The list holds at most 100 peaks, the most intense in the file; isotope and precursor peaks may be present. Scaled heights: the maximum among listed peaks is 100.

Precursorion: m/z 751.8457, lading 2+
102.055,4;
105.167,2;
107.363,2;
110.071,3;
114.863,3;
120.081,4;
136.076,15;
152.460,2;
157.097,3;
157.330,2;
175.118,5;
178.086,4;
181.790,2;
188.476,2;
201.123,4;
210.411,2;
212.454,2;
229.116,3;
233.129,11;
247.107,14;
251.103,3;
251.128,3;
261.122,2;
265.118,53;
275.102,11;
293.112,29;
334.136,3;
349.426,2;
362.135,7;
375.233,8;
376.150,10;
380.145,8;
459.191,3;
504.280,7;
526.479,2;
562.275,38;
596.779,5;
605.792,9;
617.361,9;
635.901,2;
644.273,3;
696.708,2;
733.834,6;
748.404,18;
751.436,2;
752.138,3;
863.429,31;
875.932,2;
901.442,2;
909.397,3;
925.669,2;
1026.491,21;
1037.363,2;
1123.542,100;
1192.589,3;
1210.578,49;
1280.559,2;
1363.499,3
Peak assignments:
102.055 a1
136.076 immonium Y
175.118 y1
201.123 int SI
233.129 int PY-CO
251.103 int YS
261.122 int PY
265.118 a2
275.102 b2-H2O
293.112 b2
362.135 b3-H2O
375.233 y3
376.150 int PYD
380.145 b3
459.191 b4-H2O
504.280 y4
562.275 y9++
605.792 y10++
617.361 y5
748.404 y6
863.429 y7
1026.491 y8
1123.542 y9
1210.578 y10
Candidate: (+42.01)-SYSPYDMLESIR (near certain, 99%)
Calculated monoisotopic mass: 1501.6759 Da | Precursor mass error: +0.6 ppm | Matched intensity: 82% | Backbone bonds with an ion: 9 of 11 | Precursor neutral mass: 1501.677 Da

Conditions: Sample species: Homo sapiens. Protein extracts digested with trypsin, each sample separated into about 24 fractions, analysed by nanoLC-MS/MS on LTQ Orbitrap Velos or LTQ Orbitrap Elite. Proteins were digested with trypsin. Fragmentation was done with HCD.